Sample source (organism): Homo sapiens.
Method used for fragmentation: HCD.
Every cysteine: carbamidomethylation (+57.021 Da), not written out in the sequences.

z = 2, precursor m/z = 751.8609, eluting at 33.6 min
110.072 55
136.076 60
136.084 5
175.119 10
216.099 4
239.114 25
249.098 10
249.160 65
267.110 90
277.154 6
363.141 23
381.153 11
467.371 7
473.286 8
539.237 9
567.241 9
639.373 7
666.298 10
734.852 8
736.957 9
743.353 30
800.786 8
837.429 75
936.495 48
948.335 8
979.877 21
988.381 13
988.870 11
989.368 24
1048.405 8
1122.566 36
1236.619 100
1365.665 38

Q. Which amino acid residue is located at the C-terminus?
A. R, that is, arginine.

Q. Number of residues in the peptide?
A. 12 residues long.

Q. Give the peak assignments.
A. 175.119 (y1); 473.286 (y4); 837.429 (y7); 936.495 (y8); 1122.566 (y9); 1236.619 (y10); 1365.665 (y11); 267.110 (b2); 381.153 (b3); 567.241 (b4); 666.298 (b5); 249.098 (b2-H2O); 363.141 (b3-H2O); 239.114 (a2); 539.237 (a4); 743.353 (precursor-NH3++); 110.072 (immonium H); 136.076 (immonium Y)

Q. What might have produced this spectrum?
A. HENWVSNYNALR
Certainty: high